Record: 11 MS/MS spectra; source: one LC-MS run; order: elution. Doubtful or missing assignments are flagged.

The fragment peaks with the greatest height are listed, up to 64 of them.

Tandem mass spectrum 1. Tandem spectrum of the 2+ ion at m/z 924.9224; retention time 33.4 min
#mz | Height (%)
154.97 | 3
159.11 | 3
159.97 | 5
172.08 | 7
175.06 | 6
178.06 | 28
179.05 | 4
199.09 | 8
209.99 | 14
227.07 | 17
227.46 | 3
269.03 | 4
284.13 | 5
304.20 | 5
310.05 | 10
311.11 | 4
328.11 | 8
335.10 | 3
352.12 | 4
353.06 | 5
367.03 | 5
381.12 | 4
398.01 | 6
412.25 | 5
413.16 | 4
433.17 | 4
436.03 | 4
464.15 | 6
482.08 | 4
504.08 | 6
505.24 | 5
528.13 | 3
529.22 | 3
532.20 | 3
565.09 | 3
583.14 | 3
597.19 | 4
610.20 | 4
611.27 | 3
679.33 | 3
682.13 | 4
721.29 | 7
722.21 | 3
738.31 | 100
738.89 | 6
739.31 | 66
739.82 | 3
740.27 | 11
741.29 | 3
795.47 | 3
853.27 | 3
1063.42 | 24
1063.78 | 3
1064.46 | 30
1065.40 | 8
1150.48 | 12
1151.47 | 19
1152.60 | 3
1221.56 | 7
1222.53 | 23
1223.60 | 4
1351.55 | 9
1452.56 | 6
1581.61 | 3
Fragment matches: 175.06 (y1 +R) | 304.20 (y2 +E) | 433.17 (y3 +E) | 504.08 (y4 +A) | 738.31 (y6 +PH) | 853.27 (y7 +D) | 1063.42 (y9 +PL) | 532.20 (y9^2+) | 1150.48 (y10 +S) | 1221.56 (y11 +A) | 172.08 (b2 +[+57.0215]-GG) | 269.03 (b3 +P) | 398.01 (b4 +E) | 721.29 (y6-NH3) | 154.97 (b2-NH3) | 381.12 (b4-NH3) | 610.20 (b6-H2O) | 722.21 (y6-NH3 isotope)
Leading candidate: [+57.0215]-GGPETEASPLDPHAEER [70%]

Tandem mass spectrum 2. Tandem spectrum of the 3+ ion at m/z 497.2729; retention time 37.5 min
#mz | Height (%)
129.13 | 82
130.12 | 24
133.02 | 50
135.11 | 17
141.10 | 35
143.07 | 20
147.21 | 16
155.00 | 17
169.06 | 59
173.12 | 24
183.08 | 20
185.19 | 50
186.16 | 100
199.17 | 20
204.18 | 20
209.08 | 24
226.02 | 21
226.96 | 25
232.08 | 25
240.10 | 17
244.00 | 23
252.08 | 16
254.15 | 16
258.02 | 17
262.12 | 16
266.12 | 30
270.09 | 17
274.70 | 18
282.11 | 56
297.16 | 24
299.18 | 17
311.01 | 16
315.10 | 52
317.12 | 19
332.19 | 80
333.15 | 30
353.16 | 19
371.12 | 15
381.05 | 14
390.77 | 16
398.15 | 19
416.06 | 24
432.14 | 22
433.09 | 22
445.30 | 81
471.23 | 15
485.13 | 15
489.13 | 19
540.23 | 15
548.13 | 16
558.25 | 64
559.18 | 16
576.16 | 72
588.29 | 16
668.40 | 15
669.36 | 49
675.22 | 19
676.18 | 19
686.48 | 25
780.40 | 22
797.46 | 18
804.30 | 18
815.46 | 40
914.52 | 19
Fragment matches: 332.19 (y2 +K[+57.0215]K) | 445.30 (y3 +L) | 558.25 (y4 +I) | 686.48 (y5 +Q) | 815.46 (y6 +E) | 914.52 (y7 +V) | 588.29 (y9^2+ +TC[+57.0215]) | 244.00 (b2 +DK) | 315.10 (b3 +A) | 576.16 (b5 +TC[+57.0215]) | 675.22 (b6 +V) | 804.30 (b7 +E) | 129.13 (y1-H2O) | 668.40 (y5-H2O) | 669.36 (y5-NH3) | 226.02 (b2-H2O) | 398.15 (b4-H2O)
Leading candidate: DKATC[+57.0215]VEQILK[+57.0215]K [75%]

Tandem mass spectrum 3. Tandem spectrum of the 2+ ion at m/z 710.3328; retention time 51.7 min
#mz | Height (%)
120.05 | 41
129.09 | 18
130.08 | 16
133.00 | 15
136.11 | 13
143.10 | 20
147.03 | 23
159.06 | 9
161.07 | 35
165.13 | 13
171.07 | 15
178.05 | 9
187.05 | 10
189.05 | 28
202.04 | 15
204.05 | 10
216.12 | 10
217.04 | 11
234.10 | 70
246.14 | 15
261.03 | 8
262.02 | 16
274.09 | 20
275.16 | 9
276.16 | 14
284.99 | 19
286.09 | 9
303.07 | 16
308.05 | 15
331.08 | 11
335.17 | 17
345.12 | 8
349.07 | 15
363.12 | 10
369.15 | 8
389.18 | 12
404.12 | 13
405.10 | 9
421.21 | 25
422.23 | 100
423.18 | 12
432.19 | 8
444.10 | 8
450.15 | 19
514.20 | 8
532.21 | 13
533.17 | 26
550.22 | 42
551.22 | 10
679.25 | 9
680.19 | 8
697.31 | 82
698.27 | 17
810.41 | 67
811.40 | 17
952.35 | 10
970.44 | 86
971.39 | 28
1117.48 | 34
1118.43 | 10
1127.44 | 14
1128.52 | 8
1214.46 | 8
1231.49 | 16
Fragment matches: 147.03 (y1 +K) | 234.10 (y2 +S) | 335.17 (y3 +T) | 422.23 (y4 +S) | 550.22 (y5 +Q) | 697.31 (y6 +F) | 349.07 (y6^2+) | 810.41 (y7 +L) | 970.44 (y8 +C[+57.0215]) | 1117.48 (y9 +F) | 1231.49 (y10 +N) | 189.05 (b2 +TS) | 303.07 (b3 +N) | 450.15 (b4 +F) | 129.09 (y1-H2O) | 216.12 (y2-H2O) | 217.04 (y2-NH3) | 532.21 (y5-H2O) | 533.17 (y5-NH3) | 679.25 (y6-H2O) | 1214.46 (y10-NH3) | 171.07 (b2-H2O) | 284.99 (b3-H2O) | 432.19 (b4-H2O) | 161.07 (a2) | 120.05 (F immonium) | 423.18 (y4 isotope) | 551.22 (y5 isotope) | 698.27 (y6 isotope) | 811.40 (y7 isotope) | 971.39 (y8 isotope) | 1118.43 (y9 isotope)
Leading candidate: TSNFC[+57.0215]LFQSTSK [99%]
Mods: carbamidomethylation on C5

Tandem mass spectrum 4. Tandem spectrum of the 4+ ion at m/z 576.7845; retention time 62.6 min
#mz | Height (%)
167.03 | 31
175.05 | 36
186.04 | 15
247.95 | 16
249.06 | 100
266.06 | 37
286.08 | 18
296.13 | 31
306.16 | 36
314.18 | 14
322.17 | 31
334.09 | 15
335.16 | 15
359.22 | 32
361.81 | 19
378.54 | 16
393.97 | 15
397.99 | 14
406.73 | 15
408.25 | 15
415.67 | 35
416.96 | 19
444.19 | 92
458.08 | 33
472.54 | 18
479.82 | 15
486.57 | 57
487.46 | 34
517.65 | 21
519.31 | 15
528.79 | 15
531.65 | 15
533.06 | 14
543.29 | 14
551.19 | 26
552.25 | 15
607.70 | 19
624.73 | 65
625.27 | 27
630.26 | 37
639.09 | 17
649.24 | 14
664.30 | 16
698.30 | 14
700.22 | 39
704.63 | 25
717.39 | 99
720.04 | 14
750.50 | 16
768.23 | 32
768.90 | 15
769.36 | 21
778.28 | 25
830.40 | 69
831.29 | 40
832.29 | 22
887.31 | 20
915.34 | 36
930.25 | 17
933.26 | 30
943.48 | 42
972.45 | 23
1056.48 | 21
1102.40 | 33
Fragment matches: 175.05 (y1 +R) | 322.17 (y2 +F) | 630.26 (y4 +NH[+57.0215]) | 717.39 (y5 +S) | 359.22 (y5^2+) | 830.40 (y6 +L) | 415.67 (y6^2+) | 943.48 (y7 +L) | 528.79 (y8^2+ +L) | 649.24 (b5) | 778.28 (b6 +E) | 915.34 (b7 +H) | 531.65 (b8^2+ +F) | 624.73 (b10^2+ +AD) | 249.06 (a2) | 1056.48 (y8 or b17-H2O^2+) | 831.29 (y6 isotope)
Leading candidate: FETDREHFADLLLSNH[+57.0215]FR [70%]

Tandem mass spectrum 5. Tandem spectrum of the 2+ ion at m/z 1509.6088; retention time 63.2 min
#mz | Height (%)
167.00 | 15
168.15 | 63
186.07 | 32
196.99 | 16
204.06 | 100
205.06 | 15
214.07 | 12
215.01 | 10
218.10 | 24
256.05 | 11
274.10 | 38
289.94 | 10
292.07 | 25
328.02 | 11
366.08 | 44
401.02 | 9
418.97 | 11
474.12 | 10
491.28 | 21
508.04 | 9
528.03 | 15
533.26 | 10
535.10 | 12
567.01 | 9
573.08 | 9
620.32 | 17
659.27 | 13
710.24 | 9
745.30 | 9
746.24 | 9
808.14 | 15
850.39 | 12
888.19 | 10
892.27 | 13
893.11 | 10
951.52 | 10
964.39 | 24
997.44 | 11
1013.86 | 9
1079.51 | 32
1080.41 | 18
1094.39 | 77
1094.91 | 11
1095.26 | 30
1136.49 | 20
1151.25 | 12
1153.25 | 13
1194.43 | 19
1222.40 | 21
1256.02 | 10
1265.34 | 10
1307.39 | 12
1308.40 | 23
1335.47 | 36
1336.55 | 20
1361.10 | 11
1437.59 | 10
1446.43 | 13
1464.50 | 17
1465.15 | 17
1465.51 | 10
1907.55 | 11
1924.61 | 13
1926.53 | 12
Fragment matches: 218.10 (y2 +AK) | 491.28 (y4 +C[+57.0215]I) | 620.32 (y5 +E) | 850.39 (y7 +TE) | 964.39 (y8 +N) | 745.30 (b6) | 892.27 (b7 +F) | 1094.39 (b9 +SD) | 1151.25 (b10 +G) | 1222.40 (b11 +A) | 1335.47 (b12 +I) | 1464.50 (b13 +E) | 1446.43 (b13-H2O) | 573.08 (a4) | 1194.43 (a11) | 1336.55 (b12 isotope)
Leading candidate: C[+39.9949]DRWSGFSDGAIEC[+57.0215]ETAENTEEC[+57.0215]IAK [65%]

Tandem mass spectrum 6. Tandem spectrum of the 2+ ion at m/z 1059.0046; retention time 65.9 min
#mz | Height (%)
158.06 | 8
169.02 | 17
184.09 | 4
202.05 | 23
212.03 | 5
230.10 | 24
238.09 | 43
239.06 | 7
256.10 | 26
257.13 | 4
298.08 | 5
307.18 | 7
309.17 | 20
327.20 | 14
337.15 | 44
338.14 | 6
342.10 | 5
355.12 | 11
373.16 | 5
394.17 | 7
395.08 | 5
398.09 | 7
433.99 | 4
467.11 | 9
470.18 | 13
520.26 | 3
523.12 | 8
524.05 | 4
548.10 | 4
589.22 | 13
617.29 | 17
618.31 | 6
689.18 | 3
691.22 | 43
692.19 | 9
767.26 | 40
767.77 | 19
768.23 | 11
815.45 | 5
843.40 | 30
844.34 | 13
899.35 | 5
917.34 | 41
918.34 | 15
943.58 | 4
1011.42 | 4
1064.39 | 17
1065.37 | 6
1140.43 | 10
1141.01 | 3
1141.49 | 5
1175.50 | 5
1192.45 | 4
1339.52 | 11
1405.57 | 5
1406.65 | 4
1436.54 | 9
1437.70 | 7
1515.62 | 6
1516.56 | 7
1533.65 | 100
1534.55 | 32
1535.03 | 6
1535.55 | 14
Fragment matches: 307.18 (y2 +C[+57.0215]K) | 394.17 (y3 +S) | 523.12 (y4 +E) | 691.22 (y6 +PA) | 917.34 (y8 +PE) | 1064.39 (y9 +F) | 1192.45 (y10 +Q) | 1339.52 (y11 +F) | 1436.54 (y12 +P) | 1533.65 (y13 +P) | 767.26 (y13^2+) | 230.10 (b2 +[+57.0215]-TA) | 327.20 (b3 +P) | 398.09 (b4 +A) | 899.35 (y8-H2O) | 1175.50 (y10-NH3) | 1515.62 (y13-H2O) | 1516.56 (y13-NH3) | 212.03 (b2-H2O) | 309.17 (b3-H2O) | 467.11 (b5-H2O) | 202.05 (a2) | 692.19 (y6 isotope) | 918.34 (y8 isotope) | 1065.37 (y9 isotope) | 1437.70 (y12 isotope) | 1534.55 (y13 isotope)
Leading candidate: [+57.0215]-TAPASVPPFQFPEPAESC[+57.0215]K [70%]

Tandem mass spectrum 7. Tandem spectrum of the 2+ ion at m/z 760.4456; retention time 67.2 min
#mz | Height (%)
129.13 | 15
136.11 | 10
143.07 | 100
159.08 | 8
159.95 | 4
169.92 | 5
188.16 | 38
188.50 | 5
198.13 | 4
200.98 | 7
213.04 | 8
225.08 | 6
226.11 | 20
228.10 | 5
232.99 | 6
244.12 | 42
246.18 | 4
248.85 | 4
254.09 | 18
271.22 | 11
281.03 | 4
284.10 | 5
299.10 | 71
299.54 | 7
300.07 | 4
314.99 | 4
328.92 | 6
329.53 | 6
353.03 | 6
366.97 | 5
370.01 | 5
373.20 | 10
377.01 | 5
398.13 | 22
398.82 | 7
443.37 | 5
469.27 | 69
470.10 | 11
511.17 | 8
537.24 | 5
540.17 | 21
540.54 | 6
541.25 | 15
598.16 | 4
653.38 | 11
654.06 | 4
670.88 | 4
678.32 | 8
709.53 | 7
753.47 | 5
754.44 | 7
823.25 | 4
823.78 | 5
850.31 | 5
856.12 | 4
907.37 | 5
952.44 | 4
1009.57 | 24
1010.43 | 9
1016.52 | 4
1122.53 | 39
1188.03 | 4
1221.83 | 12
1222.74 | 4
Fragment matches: 244.12 (y2 +PK) | 469.27 (y4 +PQ) | 540.17 (y5 +A) | 653.38 (y6 +L) | 1009.57 (y10) | 1122.53 (y11 +L) | 1221.83 (y12 +V) | 299.10 (b2 +[+57.0215]-LQ) | 398.13 (b3 +V) | 511.17 (b4 +L) | 754.44 (b7 +GEG) | 129.13 (y1-H2O) | 226.11 (y2-H2O) | 281.03 (b2-H2O) | 850.31 (b8-NH3) | 143.07 (a1) | 271.22 (a2) | 470.10 (y4 isotope) | 1010.43 (y10 isotope) | 1222.74 (y12 isotope)
Leading candidate: [+57.0215]-LQVLGEGLLAPQPK [70%]

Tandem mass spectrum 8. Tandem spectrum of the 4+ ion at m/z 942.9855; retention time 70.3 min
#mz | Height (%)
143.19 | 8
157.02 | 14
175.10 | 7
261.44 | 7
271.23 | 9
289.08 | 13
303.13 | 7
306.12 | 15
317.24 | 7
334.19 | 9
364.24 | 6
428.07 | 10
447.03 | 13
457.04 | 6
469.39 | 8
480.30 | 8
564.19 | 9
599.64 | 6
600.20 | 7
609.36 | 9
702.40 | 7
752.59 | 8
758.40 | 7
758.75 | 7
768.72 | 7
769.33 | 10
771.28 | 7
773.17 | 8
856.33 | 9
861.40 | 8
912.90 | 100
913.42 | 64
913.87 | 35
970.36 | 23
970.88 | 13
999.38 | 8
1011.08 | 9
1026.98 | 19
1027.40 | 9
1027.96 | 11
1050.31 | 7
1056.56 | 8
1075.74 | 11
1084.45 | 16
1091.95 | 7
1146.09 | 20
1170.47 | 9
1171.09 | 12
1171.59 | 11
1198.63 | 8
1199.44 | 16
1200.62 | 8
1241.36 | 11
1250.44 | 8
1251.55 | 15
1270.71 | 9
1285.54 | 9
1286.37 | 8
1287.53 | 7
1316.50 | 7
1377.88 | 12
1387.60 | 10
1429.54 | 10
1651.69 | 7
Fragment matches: 175.10 (y1 +R) | 771.28 (y6) | 912.90 (y15^2+) | 970.36 (y16^2+ +D) | 1026.98 (y17^2+ +L) | 1171.09 (y20^2+ +STV) | 1250.44 (y21^2+ +C[+57.0215]) | 1146.09 (y30^3+) | 334.19 (b2 +[+57.0215]-LY) | 447.03 (b3 +L) | 702.40 (b5 +VR) | 1056.56 (b8 +PEQ) | 564.19 (b9^2+ +A) | 1198.63 (b10 +A) | 1429.54 (b12 +AC[+57.0215]) | 758.75 (b13^2+ +S) | 157.02 (y1-H2O) | 271.23 (y2-NH3) | 1285.54 (y10-NH3) | 1251.55 (b11-H2O) | 143.19 (a1) | 306.12 (a2)
Leading candidate: [+57.0215]-LYLVRPEQAAAC[+57.0215]STVLDPNVLVTC[+57.0215]NRPEQEIR [65%]

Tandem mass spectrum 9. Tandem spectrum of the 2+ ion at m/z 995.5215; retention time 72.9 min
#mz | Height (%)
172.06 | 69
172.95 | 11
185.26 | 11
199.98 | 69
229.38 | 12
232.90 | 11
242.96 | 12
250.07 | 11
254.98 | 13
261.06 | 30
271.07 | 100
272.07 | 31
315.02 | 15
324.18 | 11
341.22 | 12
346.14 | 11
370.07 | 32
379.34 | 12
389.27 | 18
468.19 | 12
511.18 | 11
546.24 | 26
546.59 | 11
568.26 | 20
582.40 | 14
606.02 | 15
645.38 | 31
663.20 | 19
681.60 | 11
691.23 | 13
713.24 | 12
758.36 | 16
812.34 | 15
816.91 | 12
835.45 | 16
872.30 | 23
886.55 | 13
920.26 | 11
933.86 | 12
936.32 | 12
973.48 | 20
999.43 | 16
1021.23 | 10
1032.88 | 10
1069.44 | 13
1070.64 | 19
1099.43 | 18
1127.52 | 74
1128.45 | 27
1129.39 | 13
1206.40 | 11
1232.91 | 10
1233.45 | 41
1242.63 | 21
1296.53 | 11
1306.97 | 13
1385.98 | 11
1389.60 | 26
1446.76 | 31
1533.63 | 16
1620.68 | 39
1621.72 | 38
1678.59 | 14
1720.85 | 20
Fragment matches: 346.14 (y3 +NGR) | 546.24 (y5 +SL) | 645.38 (y6 +V) | 758.36 (y7 +L) | 886.55 (y8 +Q) | 999.43 (y9 +I) | 1070.64 (y10 +A) | 1127.52 (y11 +G) | 1242.63 (y12 +D) | 1389.60 (y13 +F) | 1446.76 (y14 +G) | 1533.63 (y15 +S) | 1620.68 (y16 +S) | 199.98 (b2 +[+57.0215]-AA) | 271.07 (b3 +A) | 370.07 (b4 +V) | 920.26 (b10) | 973.48 (b11-H2O) | 172.06 (a2) | 242.96 (a3) | 835.45 (a9) | 1128.45 (y11 isotope) | 1621.72 (y16 isotope)
Leading candidate: [+57.0215]-AAAVSSGFDGAIQLVSLNGR [70%]

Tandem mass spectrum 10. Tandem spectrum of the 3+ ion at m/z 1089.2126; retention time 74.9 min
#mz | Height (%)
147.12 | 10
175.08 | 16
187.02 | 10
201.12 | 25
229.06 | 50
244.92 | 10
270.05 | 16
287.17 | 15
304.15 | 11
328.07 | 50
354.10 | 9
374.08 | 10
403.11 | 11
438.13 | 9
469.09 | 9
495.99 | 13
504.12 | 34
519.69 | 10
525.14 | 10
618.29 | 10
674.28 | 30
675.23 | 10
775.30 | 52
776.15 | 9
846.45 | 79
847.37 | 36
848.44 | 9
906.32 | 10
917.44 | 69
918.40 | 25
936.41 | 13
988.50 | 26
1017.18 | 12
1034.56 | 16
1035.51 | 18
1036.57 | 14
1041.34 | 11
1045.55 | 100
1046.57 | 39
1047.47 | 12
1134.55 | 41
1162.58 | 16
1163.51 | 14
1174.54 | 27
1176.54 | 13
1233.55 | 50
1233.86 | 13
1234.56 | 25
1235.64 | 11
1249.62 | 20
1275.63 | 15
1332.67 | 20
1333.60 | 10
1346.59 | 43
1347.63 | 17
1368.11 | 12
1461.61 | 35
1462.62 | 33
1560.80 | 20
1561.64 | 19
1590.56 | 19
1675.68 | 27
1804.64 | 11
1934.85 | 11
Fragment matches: no ion series assigned
Leading candidate: no confident match

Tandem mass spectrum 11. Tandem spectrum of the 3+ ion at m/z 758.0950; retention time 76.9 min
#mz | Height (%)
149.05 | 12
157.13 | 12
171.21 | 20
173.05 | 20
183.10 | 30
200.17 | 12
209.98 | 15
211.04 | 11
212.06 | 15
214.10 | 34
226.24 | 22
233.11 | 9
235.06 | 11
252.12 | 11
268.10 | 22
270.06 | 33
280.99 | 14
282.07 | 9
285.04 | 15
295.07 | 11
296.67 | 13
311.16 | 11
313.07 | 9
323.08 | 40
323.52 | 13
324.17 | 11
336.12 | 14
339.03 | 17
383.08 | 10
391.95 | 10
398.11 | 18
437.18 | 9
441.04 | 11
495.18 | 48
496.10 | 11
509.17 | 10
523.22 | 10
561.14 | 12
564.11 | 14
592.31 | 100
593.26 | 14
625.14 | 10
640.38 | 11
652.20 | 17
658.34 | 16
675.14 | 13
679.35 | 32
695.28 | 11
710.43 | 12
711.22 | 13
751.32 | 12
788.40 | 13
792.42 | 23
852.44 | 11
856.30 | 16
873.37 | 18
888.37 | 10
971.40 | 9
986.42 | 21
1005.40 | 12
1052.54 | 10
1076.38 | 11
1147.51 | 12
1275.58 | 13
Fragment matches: 173.05 (y2 +GP) | 270.06 (y3 +P) | 398.11 (y4 +K) | 495.18 (y5 +P) | 592.31 (y6 +P) | 296.67 (y6^2+) | 679.35 (y7 +S) | 792.42 (y8 +L) | 313.07 (b3 +VVN) | 710.43 (b7) | 873.37 (b8 +Y) | 986.42 (b9 +L) | 295.07 (b3-H2O) | 856.30 (b8-NH3) | 788.40 (b15-H2O^2+) | 285.04 (a3) | 496.10 (y5 isotope) | 593.26 (y6 isotope)
Leading candidate: VVNPTQAYLPLGVQLSPPKPGP [99%]
Mods: none

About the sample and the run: The protease used was trypsin. For these spectra the fragmentation method was HCD. MS2 resolution: low (0.5 m/z tolerance).